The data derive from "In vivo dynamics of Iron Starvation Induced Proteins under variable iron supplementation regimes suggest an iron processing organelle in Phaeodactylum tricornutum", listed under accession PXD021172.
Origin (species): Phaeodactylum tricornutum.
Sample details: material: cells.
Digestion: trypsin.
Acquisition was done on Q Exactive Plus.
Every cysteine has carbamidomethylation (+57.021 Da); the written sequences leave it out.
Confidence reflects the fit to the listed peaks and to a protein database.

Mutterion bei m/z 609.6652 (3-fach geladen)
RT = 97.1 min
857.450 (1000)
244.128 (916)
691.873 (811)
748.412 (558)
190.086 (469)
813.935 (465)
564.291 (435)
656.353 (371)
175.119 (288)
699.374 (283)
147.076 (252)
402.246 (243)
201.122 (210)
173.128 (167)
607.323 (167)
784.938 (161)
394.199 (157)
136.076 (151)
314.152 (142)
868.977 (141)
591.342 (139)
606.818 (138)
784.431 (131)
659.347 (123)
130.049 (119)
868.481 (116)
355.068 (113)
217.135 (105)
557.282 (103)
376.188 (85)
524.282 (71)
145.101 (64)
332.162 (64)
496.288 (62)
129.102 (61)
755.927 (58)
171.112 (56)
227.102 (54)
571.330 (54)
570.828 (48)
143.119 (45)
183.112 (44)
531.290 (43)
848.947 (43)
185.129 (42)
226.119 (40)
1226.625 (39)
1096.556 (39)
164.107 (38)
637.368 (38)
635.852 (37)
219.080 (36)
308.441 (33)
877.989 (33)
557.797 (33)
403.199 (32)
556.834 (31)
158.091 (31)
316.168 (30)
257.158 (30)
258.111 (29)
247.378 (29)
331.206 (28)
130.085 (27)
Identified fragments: none made
Assignment: unassigned
Observed mass: 1825.974 Da